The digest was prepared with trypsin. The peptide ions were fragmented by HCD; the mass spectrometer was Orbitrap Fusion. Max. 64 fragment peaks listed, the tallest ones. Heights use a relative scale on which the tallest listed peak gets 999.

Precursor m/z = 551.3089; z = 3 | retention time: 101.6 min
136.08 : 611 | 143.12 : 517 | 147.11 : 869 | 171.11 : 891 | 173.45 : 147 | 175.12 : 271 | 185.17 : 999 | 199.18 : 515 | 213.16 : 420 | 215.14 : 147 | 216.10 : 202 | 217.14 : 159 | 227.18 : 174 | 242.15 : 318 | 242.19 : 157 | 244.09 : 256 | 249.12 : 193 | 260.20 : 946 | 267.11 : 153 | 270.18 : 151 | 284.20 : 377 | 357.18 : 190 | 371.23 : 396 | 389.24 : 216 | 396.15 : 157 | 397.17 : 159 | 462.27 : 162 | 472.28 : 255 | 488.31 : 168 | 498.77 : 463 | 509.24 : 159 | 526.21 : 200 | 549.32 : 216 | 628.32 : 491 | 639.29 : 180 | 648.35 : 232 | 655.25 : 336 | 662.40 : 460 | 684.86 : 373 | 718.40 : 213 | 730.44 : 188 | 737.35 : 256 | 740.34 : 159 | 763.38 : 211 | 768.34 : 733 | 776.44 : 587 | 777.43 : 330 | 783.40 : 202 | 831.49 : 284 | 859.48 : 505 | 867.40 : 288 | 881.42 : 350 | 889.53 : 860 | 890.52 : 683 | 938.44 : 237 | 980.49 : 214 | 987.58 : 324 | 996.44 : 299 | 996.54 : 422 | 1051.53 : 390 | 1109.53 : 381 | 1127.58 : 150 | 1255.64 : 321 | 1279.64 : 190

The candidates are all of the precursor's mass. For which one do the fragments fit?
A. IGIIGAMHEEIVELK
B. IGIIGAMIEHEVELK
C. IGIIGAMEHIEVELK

Select A (IGIIGAMHEEIVELK).

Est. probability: 99%
Marked peaks:
| m/z | ion |
|---|---|
| 143.12 | a2 |
| 147.11 | y1 |
| 171.11 | b2 |
| 242.15 | internal IGA |
| 242.19 | y2-H2O |
| 260.20 | y2 |
| 284.20 | b3 |
| 371.23 | y3-H2O |
| 389.24 | y3 |
| 396.15 | internal HEE |
| 397.17 | internal GAMH |
| 488.31 | y4 |
| 498.77 | y8++ |
| 509.24 | internal HEEI |
| 628.32 | y11++ |
| 684.86 | y12++ |
| 730.44 | y6 |
| 859.48 | y7 |
| 996.54 | y8 |
| 1051.53 | b10 |
| 1127.58 | y9 |
| 1255.64 | y11 |